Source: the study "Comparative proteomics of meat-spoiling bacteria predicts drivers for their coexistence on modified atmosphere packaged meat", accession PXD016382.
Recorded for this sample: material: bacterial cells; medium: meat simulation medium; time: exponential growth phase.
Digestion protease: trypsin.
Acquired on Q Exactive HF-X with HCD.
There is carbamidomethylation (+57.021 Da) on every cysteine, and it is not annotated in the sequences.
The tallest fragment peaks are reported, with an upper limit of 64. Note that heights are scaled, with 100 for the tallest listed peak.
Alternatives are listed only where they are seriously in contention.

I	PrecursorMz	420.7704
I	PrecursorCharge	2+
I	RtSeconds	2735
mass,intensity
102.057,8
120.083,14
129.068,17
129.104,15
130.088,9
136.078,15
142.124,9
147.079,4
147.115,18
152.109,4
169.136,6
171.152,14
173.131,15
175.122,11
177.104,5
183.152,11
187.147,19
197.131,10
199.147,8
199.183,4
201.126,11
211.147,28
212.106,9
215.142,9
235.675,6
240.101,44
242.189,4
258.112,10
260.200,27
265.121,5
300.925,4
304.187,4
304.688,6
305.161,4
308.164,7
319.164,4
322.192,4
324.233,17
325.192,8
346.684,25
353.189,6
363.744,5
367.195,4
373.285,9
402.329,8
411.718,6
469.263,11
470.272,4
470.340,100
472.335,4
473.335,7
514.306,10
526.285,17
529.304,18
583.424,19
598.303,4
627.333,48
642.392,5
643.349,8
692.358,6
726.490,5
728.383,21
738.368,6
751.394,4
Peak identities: 102.057 [a1]; 129.104 [y1-H2O]; 130.088 [y1-NH3]; 147.115 [y1]; 235.675 [y4 2+]; 240.101 [b2-H2O]; 242.189 [y2-H2O]; 258.112 [b2]; 260.200 [y2]; 324.233 [IPL internal]; 353.189 [b3-H2O]; 373.285 [y3]; 470.340 [y4]; 583.424 [y5]
Proposed peptide: EQIPLLK
Confidence: almost certain
Formula: C39H69N9O11 | Calculated mass: 839.5117 Da | Explained intensity: 37% | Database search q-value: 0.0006 | Protein's organism: Carnobacterium maltaromaticum | Stretches of unproven order: E1-Q2
Another precursor seems to contribute: LTTGFFR, charge 2, m/z 421.24; its peaks: 175.122 [y1]; 215.142 [b2]; 322.192 [y2]; 469.263 [y3]; 526.285 [y4]; 627.333 [y5]; 728.383 [y6]